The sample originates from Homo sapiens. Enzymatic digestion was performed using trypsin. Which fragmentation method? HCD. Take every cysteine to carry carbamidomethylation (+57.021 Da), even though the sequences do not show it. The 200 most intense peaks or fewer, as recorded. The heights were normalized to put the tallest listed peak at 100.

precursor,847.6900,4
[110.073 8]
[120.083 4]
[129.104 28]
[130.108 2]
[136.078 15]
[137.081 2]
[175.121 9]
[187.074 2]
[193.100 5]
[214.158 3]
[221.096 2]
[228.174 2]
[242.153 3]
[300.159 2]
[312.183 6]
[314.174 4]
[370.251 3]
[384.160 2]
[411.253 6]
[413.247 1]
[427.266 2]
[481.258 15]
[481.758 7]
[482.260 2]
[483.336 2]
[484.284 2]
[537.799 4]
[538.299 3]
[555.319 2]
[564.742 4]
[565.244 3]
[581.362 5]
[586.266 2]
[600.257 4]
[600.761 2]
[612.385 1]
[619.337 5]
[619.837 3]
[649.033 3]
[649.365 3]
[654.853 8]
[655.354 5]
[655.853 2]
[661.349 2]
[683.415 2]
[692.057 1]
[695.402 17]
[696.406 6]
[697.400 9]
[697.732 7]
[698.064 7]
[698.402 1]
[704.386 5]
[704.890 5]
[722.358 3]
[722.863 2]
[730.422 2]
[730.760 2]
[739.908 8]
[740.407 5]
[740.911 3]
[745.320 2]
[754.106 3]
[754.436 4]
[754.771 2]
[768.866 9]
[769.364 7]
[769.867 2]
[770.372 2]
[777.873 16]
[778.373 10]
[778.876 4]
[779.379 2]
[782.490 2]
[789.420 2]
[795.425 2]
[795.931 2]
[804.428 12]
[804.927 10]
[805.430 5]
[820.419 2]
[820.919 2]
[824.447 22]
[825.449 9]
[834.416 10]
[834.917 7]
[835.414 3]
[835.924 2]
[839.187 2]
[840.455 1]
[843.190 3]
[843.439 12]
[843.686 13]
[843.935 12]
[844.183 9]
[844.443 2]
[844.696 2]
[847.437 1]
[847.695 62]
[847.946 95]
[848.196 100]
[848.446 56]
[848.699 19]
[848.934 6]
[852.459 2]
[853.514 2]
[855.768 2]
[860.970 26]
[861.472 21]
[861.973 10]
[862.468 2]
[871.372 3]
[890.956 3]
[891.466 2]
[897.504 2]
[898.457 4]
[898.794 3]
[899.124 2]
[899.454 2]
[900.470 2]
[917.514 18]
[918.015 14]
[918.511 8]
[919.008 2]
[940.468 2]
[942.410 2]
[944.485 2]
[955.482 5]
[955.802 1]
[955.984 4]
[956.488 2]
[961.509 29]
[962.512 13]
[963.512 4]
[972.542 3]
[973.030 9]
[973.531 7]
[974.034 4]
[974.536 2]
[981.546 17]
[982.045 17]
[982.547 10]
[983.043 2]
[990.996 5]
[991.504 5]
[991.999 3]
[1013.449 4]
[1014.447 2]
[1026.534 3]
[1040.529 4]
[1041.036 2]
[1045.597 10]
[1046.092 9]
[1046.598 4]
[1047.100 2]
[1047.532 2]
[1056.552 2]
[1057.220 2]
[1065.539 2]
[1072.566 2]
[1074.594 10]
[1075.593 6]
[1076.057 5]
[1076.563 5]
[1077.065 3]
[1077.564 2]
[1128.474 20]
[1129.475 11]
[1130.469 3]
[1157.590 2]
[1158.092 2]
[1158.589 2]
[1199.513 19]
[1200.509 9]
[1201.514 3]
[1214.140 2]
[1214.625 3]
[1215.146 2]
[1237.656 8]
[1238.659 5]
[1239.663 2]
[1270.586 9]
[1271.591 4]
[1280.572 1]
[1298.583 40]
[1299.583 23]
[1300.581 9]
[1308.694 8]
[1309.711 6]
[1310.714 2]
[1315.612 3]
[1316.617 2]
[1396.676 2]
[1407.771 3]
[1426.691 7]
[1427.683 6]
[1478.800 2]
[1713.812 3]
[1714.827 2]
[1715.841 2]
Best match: GYYSERDAADAVKQILEAVAYLHENGIVHR (prob. 99%)
Calculated monoisotopic mass: 3386.7008 Da | Precursor mass error: +8.9 ppm | Matched intensity: 89% | Bond coverage: 24 of 29 | Protein match: Calcium/calmodulin-dependent protein kinase type IV (CAMK4, Q16566) | Location: 134-163 | Organism: Homo sapiens | Order not shown by the fragments: G1-Y2, S4-D7, G26-I27
Peak assignments: 110.073 = immonium H | 136.078 = immonium Y | 137.081 = immonium Y 13C | 175.121 = y1 | 187.074 = internal DA | 193.100 = a2 | 214.158 = internal QI-CO | 221.096 = b2 | 228.174 = internal VK | 242.153 = internal QI | 300.159 = internal EAV | 312.183 = y2 | 314.174 = internal LEA | 370.251 = internal KQI | 384.160 = b3 | 411.253 = y3 | 413.247 = internal LEAV | 481.258 = y8^2 | 481.758 = y8^2 13C | 482.260 = y8^2 13C2 | 483.336 = internal KQIL | 484.284 = internal QILE | 537.799 = y9^2 | 538.299 = y9^2 13C | 564.742 = b10^2 | 565.244 = b10^2 13C | 581.362 = y5 | 600.257 = b11^2 | 600.761 = b11^2 13C | 619.337 = y10^2 | 619.837 = y10^2 13C | 654.853 = y11^2 | 655.354 = y11^2 13C | 655.853 = y11^2 13C2 | 695.402 = y6 | 696.406 = y6 13C | 697.400 = y18^3 | 697.732 = y18^3 13C | 698.064 = y18^3 13C2 | 698.402 = y18^3 13C3 | 704.386 = y12^2 | 704.890 = y12^2 13C | 730.422 = y19^3 | 730.760 = y19^3 13C | 739.908 = y13^2 | 740.407 = y13^2 13C | 740.911 = y13^2 13C2 | 754.106 = y20^3 | 754.436 = y20^3 13C | 754.771 = y20^3 13C2 | 768.866 = b14-H2O^2 | 769.364 = b14-H2O^2 13C | 769.867 = b14-H2O^2 13C2 | 770.372 = b14-H2O^2 13C3 | 777.873 = b14^2 | 778.373 = b14^2 13C | 778.876 = b14^2 13C2 | 779.379 = b14^2 13C3 | 795.425 = y14-H2O^2 | 795.931 = y14-H2O^2 13C | 804.428 = y14^2 | 804.927 = y14^2 13C | 805.430 = y14^2 13C2 | 824.447 = y7 | 825.449 = y7 13C | 834.416 = b15^2 | 834.917 = b15^2 13C | 835.414 = b15^2 13C2 | 843.190 = parent-H2O^4 | 843.439 = parent-NH3^4 | 843.686 = parent-NH3^4 13C | 843.935 = parent-NH3^4 13C2 | 844.183 = parent-NH3^4 13C3 | 847.695 = parent^4 | 847.946 = parent^4 13C | 848.196 = parent^4 13C2 | 848.446 = parent^4 13C3 | 852.459 = y15-NH3^2 | 860.970 = y15^2 | 861.472 = y15^2 13C | 861.973 = y15^2 13C2 | 862.468 = y15^2 13C3 | 871.372 = b7 | 890.956 = b16^2 | 898.457 = b24^3 | 898.794 = b24^3 13C | 899.124 = b24^3 13C2 | 899.454 = b24^3 13C3 | 917.514 = y16^2 | 918.015 = y16^2 13C | 918.511 = y16^2 13C2 | 919.008 = y16^2 13C3 | 942.410 = b8 | 944.485 = y8-NH3 | 955.482 = b17^2 | 955.984 = b17^2 13C | 956.488 = b17^2 13C2 | 961.509 = y8 | 962.512 = y8 13C | 963.512 = y8 13C2 | 972.542 = y17-H2O^2 | 973.030 = y17-NH3^2 | 973.531 = y17-NH3^2 13C | 974.034 = y17-NH3^2 13C2 | 974.536 = y17-NH3^2 13C3 | 981.546 = y17^2 | 982.045 = y17^2 13C | 982.547 = y17^2 13C2 | 983.043 = y17^2 13C3 | 990.996 = b18^2 | 991.504 = b18^2 13C | 991.999 = b18^2 13C2 | 1013.449 = b9 | 1014.447 = b9 13C | 1040.529 = b19^2 | 1041.036 = b19^2 13C | 1045.597 = y18^2 | 1046.092 = y18^2 13C | 1046.598 = y18^2 13C2 | 1047.100 = y18^2 13C3 | 1056.552 = y28^3 | 1074.594 = y9 | 1075.593 = y9 13C | 1076.057 = b20^2 | 1076.563 = b20^2 13C | 1077.065 = b20^2 13C2 | 1077.564 = b20^2 13C3 | 1128.474 = b10 | 1129.475 = b10 13C | 1130.469 = b10 13C2 | 1157.590 = b21^2 | 1158.092 = b21^2 13C | 1158.589 = b21^2 13C2 | 1199.513 = b11 | 1200.509 = b11 13C | 1201.514 = b11 13C2 | 1214.140 = b22^2 | 1237.656 = y10 | 1238.659 = y10 13C | 1239.663 = y10 13C2 | 1270.586 = a12 | 1271.591 = a12 13C | 1280.572 = b12-H2O | 1298.583 = b12 | 1299.583 = b12 13C | 1300.581 = b12 13C2 | 1308.694 = y11 | 1407.771 = y12 | 1426.691 = b13 | 1427.683 = b13 13C | 1478.800 = y13